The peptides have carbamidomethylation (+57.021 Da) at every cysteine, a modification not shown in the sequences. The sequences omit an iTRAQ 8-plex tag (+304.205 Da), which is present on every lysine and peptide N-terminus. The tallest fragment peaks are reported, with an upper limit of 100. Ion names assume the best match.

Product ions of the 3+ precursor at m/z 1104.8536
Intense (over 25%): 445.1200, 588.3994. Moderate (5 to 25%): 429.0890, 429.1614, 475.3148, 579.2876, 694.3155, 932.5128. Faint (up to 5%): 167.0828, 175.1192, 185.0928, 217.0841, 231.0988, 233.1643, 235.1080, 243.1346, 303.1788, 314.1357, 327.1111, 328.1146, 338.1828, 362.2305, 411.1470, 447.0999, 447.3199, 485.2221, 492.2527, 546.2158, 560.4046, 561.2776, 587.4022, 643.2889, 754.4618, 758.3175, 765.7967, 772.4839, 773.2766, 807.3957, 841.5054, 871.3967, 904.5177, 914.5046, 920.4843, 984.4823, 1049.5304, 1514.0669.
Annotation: 175.1192 is y(1) +R, 338.1828 is y(2) +Y, 485.2221 is y(3) +M(+15.99), 643.2889 is y(5) +SA, 758.3175 is y(6) +D, 871.3967 is y(7) +L, 984.4823 is y(8) +I, 362.2305 is b(1) +G, 475.3148 is b(2) +L, 588.3994 is b(3) +L, 772.4839 is b(5) +PS, 932.5128 is b(6) +C, 492.2527 is y(4)-CH4SO, 579.2876 is y(5)-CH4SO, 694.3155 is y(6)-CH4SO, 807.3957 is y(7)-CH4SO, 920.4843 is y(8)-CH4SO, 1049.5304 is y(9)-CH4SO, 754.4618 is b(5)-H2O, 914.5046 is b(6)-H2O, 447.3199 is a(2), 560.4046 is a(3), 904.5177 is a(6), 314.1357 is PSE internal, 429.1614 is PSED internal
Call: GLLPSCPSEDFSFIEDTEILDSAM(+15.99)YR
Confidence in the match: 90%
Modified residues: oxidation on M24
Formula: C138[13C]7H222N33[15N]O50S2
Theoretical neutral mass: 3311.5521 Da
Precursor mass error: -4.0 ppm
Bond coverage: 12 of 25
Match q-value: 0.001
Protein: Tankyrase 1 binding protein 1 (Tnks1bp1, D3ZF26)
Protein positions: 1523-1548
Neutral mass: 3311.539 Da

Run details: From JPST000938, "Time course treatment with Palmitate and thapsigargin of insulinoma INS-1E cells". The sample analysed here came from Rattus rattus. Recorded for this sample: material: INS-1E insulinoma cells; strain: INS-1E. Digestion protease: trypsin. The instrument in this experiment was LTQ Orbitrap Velos; ions were fragmented by HCD.